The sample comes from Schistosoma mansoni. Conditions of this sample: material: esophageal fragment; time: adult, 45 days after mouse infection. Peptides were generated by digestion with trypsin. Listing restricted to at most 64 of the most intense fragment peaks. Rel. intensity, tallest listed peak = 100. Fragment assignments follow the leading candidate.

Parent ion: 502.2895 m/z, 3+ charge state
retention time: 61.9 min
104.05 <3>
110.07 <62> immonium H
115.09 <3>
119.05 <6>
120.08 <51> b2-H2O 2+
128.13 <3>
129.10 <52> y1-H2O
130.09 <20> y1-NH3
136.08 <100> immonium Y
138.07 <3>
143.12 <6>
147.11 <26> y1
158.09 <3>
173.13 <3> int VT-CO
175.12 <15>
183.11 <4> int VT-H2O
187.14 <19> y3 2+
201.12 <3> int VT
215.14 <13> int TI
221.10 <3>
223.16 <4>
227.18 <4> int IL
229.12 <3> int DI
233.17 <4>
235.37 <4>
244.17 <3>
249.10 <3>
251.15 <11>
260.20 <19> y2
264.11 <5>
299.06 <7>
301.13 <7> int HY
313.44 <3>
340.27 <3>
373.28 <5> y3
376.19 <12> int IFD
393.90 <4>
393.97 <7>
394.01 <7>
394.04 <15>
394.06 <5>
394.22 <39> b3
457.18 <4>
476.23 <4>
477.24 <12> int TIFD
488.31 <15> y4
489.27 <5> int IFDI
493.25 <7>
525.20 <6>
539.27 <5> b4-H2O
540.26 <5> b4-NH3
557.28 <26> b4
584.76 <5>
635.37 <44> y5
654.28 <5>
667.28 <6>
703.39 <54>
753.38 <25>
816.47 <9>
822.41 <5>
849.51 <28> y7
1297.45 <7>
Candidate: KQHYVTIFDILK (99%)
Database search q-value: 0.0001